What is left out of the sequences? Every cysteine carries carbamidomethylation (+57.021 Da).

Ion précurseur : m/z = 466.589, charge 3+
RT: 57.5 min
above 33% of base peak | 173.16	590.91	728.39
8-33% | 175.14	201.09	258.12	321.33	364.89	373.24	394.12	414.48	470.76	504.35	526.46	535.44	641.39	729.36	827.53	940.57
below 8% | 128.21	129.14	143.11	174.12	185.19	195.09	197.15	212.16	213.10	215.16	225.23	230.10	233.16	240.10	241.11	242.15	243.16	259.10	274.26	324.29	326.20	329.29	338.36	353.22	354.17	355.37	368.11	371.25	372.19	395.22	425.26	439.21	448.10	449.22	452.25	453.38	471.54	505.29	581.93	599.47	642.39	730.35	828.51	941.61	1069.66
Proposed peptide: SLQELVSHMVVR
Probability correct: 99%
Monoisotopic mass: 1396.7497 Da; Bond coverage: 10 of 11; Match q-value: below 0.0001; Source protein: Ryanodine receptor 1 (RYR1, P21817); Position in protein: 2093-2104; Species: Homo sapiens; Order not shown by the fragments: S1-L2
Matched peaks: y1 +R (175.14), y2 +V (274.26), y3 +V (373.24), y4 +M (504.35), y5 +H (641.39), y5^2 (321.33), y6 +S (728.39), y6^2 (364.89), y7 +V (827.53), y7^2 (414.48), y8 +L (940.57), y8^2 (470.76), y9 +E (1069.66), y9^2 (535.44), y10^2 +Q (599.47), b2 +SL (201.09), b3 +Q (329.29), y9-H2O^2 (526.46), a2 (173.16), y4+i (505.29), y5+i (642.39), y6+i (729.36), y7+i (828.51), y8+i (941.61)

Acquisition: Species of origin: Homo sapiens. The digestion used trypsin. Acquisition details: instrument Orbitrap Fusion Lumos, fragmentation HCD. Fragment m/z values are accurate only to about 0.5.